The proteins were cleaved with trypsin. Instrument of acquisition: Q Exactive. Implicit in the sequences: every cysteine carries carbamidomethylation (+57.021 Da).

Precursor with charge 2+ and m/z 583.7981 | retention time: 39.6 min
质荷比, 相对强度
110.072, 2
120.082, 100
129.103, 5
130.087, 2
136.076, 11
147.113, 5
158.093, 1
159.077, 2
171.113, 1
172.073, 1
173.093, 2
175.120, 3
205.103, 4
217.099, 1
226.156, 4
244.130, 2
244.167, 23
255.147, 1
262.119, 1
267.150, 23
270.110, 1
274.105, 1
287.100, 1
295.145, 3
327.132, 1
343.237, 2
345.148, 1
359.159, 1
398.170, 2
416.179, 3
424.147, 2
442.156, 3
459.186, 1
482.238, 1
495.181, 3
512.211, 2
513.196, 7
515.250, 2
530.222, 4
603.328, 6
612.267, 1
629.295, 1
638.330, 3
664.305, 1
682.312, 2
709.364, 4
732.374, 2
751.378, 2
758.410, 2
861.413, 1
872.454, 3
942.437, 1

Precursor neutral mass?
That works out to 1165.582 Da: (m/z − 1.00728) × 2.

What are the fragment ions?
147.113 is y1; 244.167 is y2; 343.237 is y3; 758.410 is y8; 872.454 is y9; 295.145 is b2; 129.103 is y1-18; 130.087 is y1-17; 226.156 is y2-18; 267.150 is a2; 171.113 is AV internal; 172.073 is NG internal; 173.093 is TA internal; 244.130 is TAA internal; 262.119 is FN internal; 274.105 is GDT internal; 287.100 is NGD internal; 359.159 is DTAA internal; 120.082 is imm(F)

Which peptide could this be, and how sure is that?
FFNGDTAAVPK
Confidence: 99%
Another precursor seems to contribute: GTLHTGDPYVAGVYSGR (3+), giving 159.077 is b2; 175.120 is y1; 482.238 is y4; 638.330 is y6; 709.364 is y7; 942.437 is b9